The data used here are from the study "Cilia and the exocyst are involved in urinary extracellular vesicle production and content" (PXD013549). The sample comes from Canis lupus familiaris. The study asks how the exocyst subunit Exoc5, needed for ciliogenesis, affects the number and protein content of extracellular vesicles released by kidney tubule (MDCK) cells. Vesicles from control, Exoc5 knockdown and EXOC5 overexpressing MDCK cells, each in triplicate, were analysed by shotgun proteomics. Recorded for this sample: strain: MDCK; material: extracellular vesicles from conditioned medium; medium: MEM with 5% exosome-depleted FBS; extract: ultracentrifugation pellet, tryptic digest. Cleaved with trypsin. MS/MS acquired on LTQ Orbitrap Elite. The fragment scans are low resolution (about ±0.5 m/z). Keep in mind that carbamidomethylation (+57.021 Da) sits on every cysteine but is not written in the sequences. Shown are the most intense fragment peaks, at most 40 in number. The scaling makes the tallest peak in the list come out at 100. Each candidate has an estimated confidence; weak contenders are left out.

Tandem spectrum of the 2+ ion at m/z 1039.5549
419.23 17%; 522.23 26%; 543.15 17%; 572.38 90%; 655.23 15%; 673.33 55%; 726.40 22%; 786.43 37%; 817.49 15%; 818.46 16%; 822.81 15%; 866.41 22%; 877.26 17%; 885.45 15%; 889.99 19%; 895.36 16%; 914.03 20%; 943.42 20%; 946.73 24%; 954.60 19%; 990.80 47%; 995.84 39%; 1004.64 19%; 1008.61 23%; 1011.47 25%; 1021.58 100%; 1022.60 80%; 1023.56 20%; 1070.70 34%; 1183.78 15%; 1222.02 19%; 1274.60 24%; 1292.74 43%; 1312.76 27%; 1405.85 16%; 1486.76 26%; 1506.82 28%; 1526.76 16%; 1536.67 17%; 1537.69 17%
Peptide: YTGTEVDELGKVLTPTQVK
Probability: 0.90
Modifications: none
Bond coverage: 8 of 18
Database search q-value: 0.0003
Order taken from the database: Y1-E5, V6-D7, G10-K11, P15-K19
Fragment annotation:
419.23 17% <n/a>; 522.23 26% <n/a>; 543.15 17% <n/a>; 572.38 90% <y5>; 655.23 15% <n/a>; 673.33 55% <y6>; 726.40 22% <n/a>; 786.43 37% <y7>; 817.49 15% <n/a>; 818.46 16% <n/a>; 822.81 15% <n/a>; 866.41 22% <n/a>; 877.26 17% <b8-H2O>; 885.45 15% <y8>; 889.99 19% <n/a>; 895.36 16% <b8>; 914.03 20% <n/a>; 943.42 20% <n/a>; 946.73 24% <n/a>; 954.60 19% <n/a>; 990.80 47% <n/a>; 995.84 39% <n/a>; 1004.64 19% <n/a>; 1008.61 23% <b9>; 1011.47 25% <n/a>; 1021.58 100% <n/a>; 1022.60 80% <n/a>; 1023.56 20% <n/a>; 1070.70 34% <y10>; 1183.78 15% <y11>; 1222.02 19% <n/a>; 1274.60 24% <b12-H2O>; 1292.74 43% <b12>; 1312.76 27% <y12>; 1405.85 16% <b13>; 1486.76 26% <n/a>; 1506.82 28% <b14>; 1526.76 16% <y14>; 1536.67 17% <n/a>; 1537.69 17% <n/a>